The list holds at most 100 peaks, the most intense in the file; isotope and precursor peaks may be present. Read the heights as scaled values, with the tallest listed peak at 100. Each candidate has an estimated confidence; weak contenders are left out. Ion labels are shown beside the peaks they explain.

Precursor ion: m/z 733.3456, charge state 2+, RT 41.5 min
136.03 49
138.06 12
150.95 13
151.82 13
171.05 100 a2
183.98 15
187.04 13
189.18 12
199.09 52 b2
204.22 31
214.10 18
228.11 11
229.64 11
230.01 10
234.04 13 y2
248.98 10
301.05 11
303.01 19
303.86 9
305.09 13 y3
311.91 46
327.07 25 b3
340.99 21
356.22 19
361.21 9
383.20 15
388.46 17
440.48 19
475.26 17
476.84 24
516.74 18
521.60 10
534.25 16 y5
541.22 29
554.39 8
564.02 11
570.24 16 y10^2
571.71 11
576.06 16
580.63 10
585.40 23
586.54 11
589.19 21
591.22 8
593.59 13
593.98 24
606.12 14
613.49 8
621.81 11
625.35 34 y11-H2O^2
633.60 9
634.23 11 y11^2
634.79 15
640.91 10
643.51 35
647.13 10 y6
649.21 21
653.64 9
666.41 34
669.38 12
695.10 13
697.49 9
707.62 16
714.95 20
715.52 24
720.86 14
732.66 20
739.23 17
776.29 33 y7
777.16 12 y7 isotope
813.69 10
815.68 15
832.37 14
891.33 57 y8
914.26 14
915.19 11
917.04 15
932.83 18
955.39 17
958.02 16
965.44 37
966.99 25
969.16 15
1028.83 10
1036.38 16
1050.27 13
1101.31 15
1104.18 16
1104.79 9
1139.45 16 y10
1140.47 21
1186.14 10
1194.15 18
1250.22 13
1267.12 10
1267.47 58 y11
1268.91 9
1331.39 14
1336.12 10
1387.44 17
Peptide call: VVQTM(ox)DEINDASK
Confidence in the match: high, 99%
Chemical formula: C59H100N16O25S
Precursor mass error: +0.0 ppm
Intensity explained: 25%
Stretches of unproven order: T4-M5, N9-D10, S12-K13

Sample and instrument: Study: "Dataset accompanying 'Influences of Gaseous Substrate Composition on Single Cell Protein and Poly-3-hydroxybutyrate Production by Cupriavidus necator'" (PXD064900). Species: Cupriavidus necator H16. Experimental condition: strain: H16 (ATCC 17699); material: cell pellet; medium: defined minimal medium DSM 55 modified. Protein digestion was performed with trypsin. Data acquired on Orbitrap Fusion Lumos. Fragment masses are of low resolution, good to about 0.5 m/z.